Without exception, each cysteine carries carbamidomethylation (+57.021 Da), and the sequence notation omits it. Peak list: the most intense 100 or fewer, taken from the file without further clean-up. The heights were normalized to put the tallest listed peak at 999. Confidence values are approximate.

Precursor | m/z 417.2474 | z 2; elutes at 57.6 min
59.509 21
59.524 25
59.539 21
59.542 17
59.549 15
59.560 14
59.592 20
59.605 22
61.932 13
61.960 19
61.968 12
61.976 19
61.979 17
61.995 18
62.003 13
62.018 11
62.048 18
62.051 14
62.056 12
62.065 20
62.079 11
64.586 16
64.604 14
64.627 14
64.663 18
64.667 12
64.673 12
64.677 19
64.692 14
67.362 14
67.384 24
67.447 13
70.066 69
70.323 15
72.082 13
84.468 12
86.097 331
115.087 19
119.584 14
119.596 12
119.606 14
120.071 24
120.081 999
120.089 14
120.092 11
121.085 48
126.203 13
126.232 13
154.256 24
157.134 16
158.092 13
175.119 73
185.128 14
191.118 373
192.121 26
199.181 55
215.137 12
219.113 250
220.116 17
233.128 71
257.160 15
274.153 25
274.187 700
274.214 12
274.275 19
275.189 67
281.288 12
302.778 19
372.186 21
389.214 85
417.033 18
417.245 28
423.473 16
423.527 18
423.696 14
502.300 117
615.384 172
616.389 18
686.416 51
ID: FALLDVR (prob. 99%)
Molecular formula: C39H64N10O10; Calculated mass: 832.4807 Da; Mass error: -0.5 ppm; Explained intensity: 76%; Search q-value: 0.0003; Neutral mass: 832.480 Da; Order taken from the database: none
Matched peaks:
- 72.082: immonium V
- 86.097: immonium L/I
- 120.081: immonium F
- 121.085: immonium F isotope
- 157.134: internal AL-CO
- 158.092: y1-NH3
- 175.119: y1
- 185.128: internal AL
- 191.118: a2
- 192.121: a2 isotope
- 219.113: b2
- 220.116: b2 isotope
- 257.160: y2-NH3
- 274.187: y2
- 275.189: y2 isotope
- 372.186: y3-NH3
- 389.214: y3
- 417.245: precursor++
- 502.300: y4
- 615.384: y5
- 616.389: y5 isotope
- 686.416: y6

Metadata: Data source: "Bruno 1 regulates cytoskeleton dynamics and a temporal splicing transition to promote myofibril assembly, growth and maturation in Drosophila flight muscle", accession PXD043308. Sample origin: Drosophila melanogaster. The sample: material: flight muscle. Protease used: trypsin. Instrument used: Q Exactive HF. Fragmentation used: HCD.